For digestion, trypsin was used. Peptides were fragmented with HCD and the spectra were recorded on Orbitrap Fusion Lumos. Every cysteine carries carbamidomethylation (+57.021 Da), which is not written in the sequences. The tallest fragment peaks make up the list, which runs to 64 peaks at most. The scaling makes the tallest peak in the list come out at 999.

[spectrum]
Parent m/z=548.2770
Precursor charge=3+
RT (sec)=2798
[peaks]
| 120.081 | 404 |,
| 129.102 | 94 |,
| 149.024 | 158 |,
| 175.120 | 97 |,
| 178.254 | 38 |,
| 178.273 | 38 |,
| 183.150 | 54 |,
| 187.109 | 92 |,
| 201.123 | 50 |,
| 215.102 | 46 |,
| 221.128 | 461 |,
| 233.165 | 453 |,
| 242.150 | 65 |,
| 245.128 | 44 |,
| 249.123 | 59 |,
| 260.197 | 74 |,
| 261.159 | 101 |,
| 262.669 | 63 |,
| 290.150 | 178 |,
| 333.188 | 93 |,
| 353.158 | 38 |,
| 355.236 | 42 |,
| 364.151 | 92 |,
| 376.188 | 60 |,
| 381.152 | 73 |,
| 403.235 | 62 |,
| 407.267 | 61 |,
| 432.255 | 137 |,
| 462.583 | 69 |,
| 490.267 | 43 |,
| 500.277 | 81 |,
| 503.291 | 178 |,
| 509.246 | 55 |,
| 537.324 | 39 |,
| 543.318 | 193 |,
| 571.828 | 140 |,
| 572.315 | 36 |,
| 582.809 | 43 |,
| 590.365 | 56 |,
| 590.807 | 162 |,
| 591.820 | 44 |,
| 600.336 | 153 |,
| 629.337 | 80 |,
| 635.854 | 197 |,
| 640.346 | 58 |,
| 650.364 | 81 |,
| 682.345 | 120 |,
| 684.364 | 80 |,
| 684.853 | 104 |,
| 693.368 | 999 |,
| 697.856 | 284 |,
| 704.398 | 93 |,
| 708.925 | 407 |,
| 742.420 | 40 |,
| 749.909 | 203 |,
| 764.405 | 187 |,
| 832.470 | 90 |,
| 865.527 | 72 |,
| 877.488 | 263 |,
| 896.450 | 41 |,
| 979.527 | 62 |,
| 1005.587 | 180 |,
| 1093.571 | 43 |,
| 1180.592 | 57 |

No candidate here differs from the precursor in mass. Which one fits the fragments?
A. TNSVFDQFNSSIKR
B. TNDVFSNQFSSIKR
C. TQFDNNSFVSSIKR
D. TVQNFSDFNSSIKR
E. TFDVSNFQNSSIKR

Choose E, TFDVSNFQNSSIKR. Ion types: b and y; matched: 5 for A, 4 for B, 2 for C, 4 for D and 13 for E.

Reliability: almost certain
Ion assignments: 175.120: y1; 590.365: y5; 704.398: y6; 832.470: y7; 979.527: y8; 490.267: y8^2; 1093.571: y9; 1180.592: y10; 590.807: y10^2; 640.346: y11^2; 697.856: y12^2; 249.123: b2; 364.151: b3; 221.128: a2; 120.081: imm(F)